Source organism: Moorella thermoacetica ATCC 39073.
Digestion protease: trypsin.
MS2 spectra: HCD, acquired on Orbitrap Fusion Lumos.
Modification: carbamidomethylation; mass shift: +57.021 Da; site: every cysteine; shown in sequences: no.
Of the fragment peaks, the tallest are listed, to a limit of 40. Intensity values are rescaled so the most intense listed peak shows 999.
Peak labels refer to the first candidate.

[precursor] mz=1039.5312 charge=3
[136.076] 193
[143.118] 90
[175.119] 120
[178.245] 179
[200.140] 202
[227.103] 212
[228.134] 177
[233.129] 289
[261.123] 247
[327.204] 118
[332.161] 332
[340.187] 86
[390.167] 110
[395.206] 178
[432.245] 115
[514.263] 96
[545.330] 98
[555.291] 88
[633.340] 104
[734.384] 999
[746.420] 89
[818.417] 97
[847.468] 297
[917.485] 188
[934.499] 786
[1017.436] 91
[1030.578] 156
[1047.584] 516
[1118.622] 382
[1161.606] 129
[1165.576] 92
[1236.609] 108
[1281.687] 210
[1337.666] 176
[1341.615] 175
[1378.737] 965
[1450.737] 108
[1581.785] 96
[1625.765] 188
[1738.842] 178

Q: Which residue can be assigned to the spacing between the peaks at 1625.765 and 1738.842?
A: Taking the difference yields 113.077, in agreement with leucine or isoleucine (L/I), residue mass 113.084.

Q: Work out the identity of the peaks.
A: 175.119 (y1), 395.206 (y3), 734.384 (y6), 847.468 (y7), 934.499 (y8), 1047.584 (y9), 1118.622 (y10), 1281.687 (y11), 1378.737 (y12), 746.420 (y13^2), 818.417 (b8), 917.485 (b9), 1030.578 (b10), 1161.606 (b11), 1625.765 (b15), 1738.842 (b16), 143.118 (a2), 200.140 (internal LN-28), 227.103 (internal PE), 228.134 (internal LN), 233.129 (internal PY-28), 261.123 (internal PY), 332.161 (internal PYA), 340.187 (internal PEI), 633.340 (internal PEIGHV), 136.076 (imm Y)

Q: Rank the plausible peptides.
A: GLNPEIGHVIMGYEDLPYALSLPLEYGR - near certain, 99%